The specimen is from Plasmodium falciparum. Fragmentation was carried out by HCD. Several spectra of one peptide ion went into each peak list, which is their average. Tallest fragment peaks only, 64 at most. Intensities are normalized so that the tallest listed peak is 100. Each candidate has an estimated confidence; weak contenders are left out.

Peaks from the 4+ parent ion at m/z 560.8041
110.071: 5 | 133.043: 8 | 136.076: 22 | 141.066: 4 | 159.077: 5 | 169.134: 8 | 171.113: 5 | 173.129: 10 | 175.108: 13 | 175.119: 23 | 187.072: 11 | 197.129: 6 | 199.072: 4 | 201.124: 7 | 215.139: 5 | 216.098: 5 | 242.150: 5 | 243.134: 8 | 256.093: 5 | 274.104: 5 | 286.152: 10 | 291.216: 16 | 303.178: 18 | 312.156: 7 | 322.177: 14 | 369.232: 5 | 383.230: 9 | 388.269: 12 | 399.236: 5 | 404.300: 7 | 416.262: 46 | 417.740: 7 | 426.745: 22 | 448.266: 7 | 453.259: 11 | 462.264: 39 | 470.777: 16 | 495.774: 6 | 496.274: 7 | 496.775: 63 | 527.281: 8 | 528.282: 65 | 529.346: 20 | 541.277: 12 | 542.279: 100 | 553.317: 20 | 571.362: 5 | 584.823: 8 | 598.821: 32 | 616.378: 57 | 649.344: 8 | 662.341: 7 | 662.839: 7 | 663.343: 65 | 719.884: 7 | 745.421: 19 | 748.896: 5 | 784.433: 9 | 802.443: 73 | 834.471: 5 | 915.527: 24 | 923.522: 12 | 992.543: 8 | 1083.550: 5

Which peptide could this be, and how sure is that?
(+144.10)-SK(+144.10)NFSAC(+57.02)LELGESLLQR
Confidence: confident

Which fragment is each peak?
immonium C(cam) (133.043) | int SA-18 (141.066) | int SA (159.077) | int LG (171.113) | int SL-28 (173.129) | y1 (175.119) | int GE (187.072) | int SL (201.124) | int LE-28 (215.139) | int LQ (242.150) | int LE (243.134) | int GES-18 (256.093) | int GES (274.104) | y2-17 (286.152) | y2 (303.178) | b4^2 (383.230) | y3-17 (399.236) | y3 (416.262) | b5-18^2 (417.740) | b5^2 (426.745) | b6-18^2 (453.259) | b6^2 (462.264) | y4 (529.346) | b7^2 (542.279) | b8^2 (598.821) | y5 (616.378) | b9^2 (663.343) | b10^2 (719.884) | y6 (745.421) | y7-18 (784.433) | y7 (802.443) | b5-18 (834.471) | y8 (915.527) | b6 (923.522) | b7 (1083.550)

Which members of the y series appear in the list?
y1, y2, y3, y4, y5, y6, y7 and y8.

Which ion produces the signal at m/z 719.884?
That peak, m/z 719.884, is b10^2: the first 10 residues (SKNFSACLEL), charge 2+.